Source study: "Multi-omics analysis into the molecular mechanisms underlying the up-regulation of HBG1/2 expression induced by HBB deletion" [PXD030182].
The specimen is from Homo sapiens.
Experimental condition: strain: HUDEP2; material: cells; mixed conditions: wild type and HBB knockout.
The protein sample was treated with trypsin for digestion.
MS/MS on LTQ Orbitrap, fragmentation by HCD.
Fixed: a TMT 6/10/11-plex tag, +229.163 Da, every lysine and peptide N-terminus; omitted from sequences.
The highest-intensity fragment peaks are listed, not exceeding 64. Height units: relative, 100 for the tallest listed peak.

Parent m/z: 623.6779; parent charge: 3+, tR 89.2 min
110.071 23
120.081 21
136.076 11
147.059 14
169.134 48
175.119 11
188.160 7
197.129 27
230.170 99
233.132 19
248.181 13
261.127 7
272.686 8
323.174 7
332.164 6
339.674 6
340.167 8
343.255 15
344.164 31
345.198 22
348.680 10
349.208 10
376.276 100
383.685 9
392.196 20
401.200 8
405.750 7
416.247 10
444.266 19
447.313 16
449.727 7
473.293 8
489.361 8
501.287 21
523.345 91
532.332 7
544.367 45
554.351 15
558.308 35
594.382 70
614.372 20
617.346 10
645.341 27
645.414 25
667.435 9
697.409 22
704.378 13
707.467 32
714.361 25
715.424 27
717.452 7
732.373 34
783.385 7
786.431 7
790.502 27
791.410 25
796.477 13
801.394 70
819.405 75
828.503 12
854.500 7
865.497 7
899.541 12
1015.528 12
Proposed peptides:
- DVNSSSPVM(ox)LAFK - 99%
PTMs: oxidation on M9
Monoisotopic mass: 1868.0119 Da
Intensity explained: 66%
Protein match: Translin-associated protein X (TSNAX, Q99598)
Position in protein: 28-40
Species: Homo sapiens
Observed mass: 1868.012 Da
Residues the ladder does not order: P7-V8
Peak annotations:
m/z 376.276: y1
m/z 523.345: y2
m/z 594.382: y3
m/z 707.467: y4
m/z 854.500: y5
m/z 345.198: b1
m/z 444.266: b2
m/z 558.308: b3
m/z 645.341: b4
m/z 732.373: b5
m/z 819.405: b6
m/z 1015.528: b8
m/z 790.502: y5-CH4SO
m/z 704.378: y11-H2O^2+
m/z 714.361: b5-H2O
m/z 801.394: b6-H2O
m/z 617.346: a4
m/z 791.410: a6
m/z 169.134: PV-CO internal
m/z 197.129: PV internal
m/z 233.132: M(ox)L-CO internal
m/z 261.127: M(ox)L internal
m/z 332.164: M(ox)LA internal
m/z 344.164: PVM(ox) internal
m/z 120.081: immonium F
m/z 230.170: tag ion
Likely also present: DGVLTLANNVTPAK (3+), giving y2 447.313, b3 501.287, y3 544.367, b4 614.372, y4 645.414, b5 715.424, b6 828.503, b7 899.541